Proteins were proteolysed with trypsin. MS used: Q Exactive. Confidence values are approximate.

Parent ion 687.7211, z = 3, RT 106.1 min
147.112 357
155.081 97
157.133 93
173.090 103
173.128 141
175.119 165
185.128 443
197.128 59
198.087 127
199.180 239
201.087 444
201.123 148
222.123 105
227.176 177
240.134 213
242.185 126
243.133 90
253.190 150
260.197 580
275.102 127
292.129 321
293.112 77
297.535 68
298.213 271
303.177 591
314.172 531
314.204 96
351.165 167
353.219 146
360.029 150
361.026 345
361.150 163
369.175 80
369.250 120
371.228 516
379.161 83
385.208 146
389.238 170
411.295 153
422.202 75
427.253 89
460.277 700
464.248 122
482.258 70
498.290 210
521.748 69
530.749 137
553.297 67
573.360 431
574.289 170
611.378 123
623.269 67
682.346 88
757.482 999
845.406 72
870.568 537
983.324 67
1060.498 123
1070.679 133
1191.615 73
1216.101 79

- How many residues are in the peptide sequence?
  Number of residues: 18.

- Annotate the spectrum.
  - y1 +K, 147.112
- y2 +L, 260.197
- y3 +E, 389.238
- y4 +A, 460.277
- y5 +I, 573.360
- y7 +AL, 757.482
- y8 +L, 870.568
- y10 +SL, 1070.679
- b3 +EKI, 371.228
- y2-H2O, 242.185
- b2-H2O, 240.134
- b3-H2O, 353.219
- b4-H2O, 482.258
- b5-H2O, 553.297
- b6-H2O, 682.346
- b7-H2O, 845.406
- b9-H2O, 1060.498
- b9-H2O^2, 530.749
- int. LA-CO, 157.133
- int. EA-CO, 173.090
- int. SL-CO, 173.128
- int. LA, 185.128
- int. LL-CO, 199.180
- int. EA, 201.087
- int. SL, 201.123
- int. LL, 227.176
- int. IE, 243.133
- int. EY-H2O, 275.102
- int. YQ, 292.129
- int. EY, 293.112
- int. LLA, 298.213
- int. IEA, 314.172
- int. SLL, 314.204
- int. YQS-H2O, 361.150
- int. ALIA, 369.250
- int. YQS, 379.161
- int. LLAL, 411.295
- int. LIAE, 427.253

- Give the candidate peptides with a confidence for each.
  1) EKIEAEYQSLLALIAELK (high)

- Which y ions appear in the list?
  y1, y2, y3, y4, y5, y7, y8 and y10.

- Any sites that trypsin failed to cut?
  Yes, 1: after K2.